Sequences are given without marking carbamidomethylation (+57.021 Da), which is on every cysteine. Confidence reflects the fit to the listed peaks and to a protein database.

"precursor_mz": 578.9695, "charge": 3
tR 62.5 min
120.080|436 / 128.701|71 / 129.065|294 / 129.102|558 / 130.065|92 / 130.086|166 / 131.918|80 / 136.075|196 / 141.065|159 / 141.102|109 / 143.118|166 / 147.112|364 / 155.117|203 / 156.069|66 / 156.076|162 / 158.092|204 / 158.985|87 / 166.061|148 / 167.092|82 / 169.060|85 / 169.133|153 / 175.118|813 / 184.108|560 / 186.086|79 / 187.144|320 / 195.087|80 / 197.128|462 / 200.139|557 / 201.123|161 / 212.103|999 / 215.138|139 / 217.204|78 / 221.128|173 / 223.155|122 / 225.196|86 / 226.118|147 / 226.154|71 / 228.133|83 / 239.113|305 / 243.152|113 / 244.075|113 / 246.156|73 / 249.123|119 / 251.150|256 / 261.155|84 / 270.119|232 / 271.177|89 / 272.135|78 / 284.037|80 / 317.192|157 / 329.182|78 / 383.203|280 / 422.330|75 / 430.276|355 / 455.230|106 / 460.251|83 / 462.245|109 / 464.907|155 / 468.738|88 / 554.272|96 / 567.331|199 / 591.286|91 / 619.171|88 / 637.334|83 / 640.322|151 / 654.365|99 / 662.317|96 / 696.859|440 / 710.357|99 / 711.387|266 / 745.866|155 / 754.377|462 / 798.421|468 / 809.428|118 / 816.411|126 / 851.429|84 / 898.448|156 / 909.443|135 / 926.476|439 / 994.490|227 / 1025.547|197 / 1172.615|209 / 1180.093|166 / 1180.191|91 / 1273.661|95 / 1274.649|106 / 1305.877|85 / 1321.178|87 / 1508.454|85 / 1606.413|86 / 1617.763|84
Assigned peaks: 175.12 [y1], 246.16 [y2], 317.19 [y3], 430.28 [y4], 567.33 [y5], 654.37 [y6], 711.39 [y7], 798.42 [y8], 926.48 [y9], 1025.55 [y10], 1172.62 [y11], 1273.66 [y12], 637.33 [y12^2], 141.07 [b1], 212.10 [b2], 462.25 [b4], 710.36 [b6], 809.43 [b7], 158.09 [y1-NH3], 909.44 [y9-NH3], 455.23 [y9-NH3^2], 696.86 [y13-H2O^2], 184.11 [a2], 200.14 [internal VQ-CO], 221.13 [internal TF-CO], 223.16 [internal IH-CO], 228.13 [internal VQ], 239.11 [internal HT], 249.12 [internal TF], 251.15 [internal IH], 120.08 [immonium F]
Sequence: [Delta:H(2)C(2)]-NAIHTFVQSGSHLAAR 0.90
Modified residues: an acetaldehyde adduct on the N-terminus
Precursor mass error: -5.5 ppm
Share of listed intensity explained: 49%
Cleavages seen: 14 of 15
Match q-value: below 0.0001
Protein match: Catalase (CAT, P04040)
Position in protein: 507-522
Species: Homo sapiens

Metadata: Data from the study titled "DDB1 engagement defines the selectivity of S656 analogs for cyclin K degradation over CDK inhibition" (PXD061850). Taxon: Homo sapiens. The study characterises S656, a molecular glue degrader that drives CRL4-dependent degradation of cyclin K, found in a phenotypic screen of primary acute myeloid leukemia specimens. Whole-proteome mass spectrometry compared OCI-AML5 cells treated for 5 hours with 8 µM S656 or DMSO vehicle in biological triplicate. OCI-AML5 cells treated with DMSO or 8 µM S656 for 5 h, lysed in Triton X-100 buffer, trypsin digested; Q Exactive HF with FAIMS stepping six compensation voltages, m/z 540-661 window; PEAKS X Pro and DEP analysis. Conditions of this sample: strain: OCI-AML5; material: cells. Protease for the digest: trypsin. MS instrument: Q Exactive HF | fragmentation: HCD.